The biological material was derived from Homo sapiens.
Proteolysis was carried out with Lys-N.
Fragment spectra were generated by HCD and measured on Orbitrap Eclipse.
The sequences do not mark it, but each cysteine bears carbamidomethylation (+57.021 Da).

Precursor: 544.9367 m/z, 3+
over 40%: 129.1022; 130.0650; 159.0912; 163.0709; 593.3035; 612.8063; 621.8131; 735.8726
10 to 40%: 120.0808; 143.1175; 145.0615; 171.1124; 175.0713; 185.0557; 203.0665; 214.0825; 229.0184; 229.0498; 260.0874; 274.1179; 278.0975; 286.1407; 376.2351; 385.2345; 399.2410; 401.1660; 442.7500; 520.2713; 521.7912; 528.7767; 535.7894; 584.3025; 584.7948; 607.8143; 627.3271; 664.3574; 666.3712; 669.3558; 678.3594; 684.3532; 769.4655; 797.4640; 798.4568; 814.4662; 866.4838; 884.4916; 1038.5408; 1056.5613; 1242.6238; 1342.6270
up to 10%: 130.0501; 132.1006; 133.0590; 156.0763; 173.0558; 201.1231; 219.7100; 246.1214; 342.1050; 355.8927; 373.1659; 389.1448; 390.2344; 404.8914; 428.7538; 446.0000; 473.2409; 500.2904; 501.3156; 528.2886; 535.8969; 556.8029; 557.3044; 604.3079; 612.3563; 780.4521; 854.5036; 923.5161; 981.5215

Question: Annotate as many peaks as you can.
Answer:
* 163.07 = y(2) +SG
* 278.10 = y(3) +D
* 399.24 = b(3) +KNR
* 797.46 = b(7)
* 884.49 = b(8) +S
* 442.75 = b(8)++
* 535.79 = b(9)++ +W
* 593.30 = b(10)++ +D
* 1242.62 = b(11) +G
* 621.81 = b(11)++
* 678.36 = b(12)++ +L
* 735.87 = b(13)++ +D
* 145.06 = y(2)-H2O
* 260.09 = y(3)-H2O
* 666.37 = b(6)-H2O
* 866.48 = b(8)-H2O
* 584.30 = b(10)-H2O++
* 584.79 = b(10)-NH3++
* 612.81 = b(11)-H2O++
* 669.36 = b(12)-H2O++
* 769.47 = a(7)
* 143.12 = internal GL-CO
* 171.11 = internal GL
* 173.06 = internal DG
* 175.07 = internal DS-CO
* 185.06 = internal DS-H2O
* 201.12 = internal SI
* 203.07 = internal DS
* 246.12 = internal SW-CO
* 274.12 = internal SW
* 286.14 = internal PTS
* 389.14 = internal SWD
* 401.17 = internal DGLD
* 159.09 = Imm-W

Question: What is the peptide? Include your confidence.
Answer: KNRPTSISWDGLDSG (99%)

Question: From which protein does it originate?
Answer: Phosphatidylethanolamine-binding protein 1 (PEBP1, P30086), residues 47 to 61.

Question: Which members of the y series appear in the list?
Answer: y2 and y3.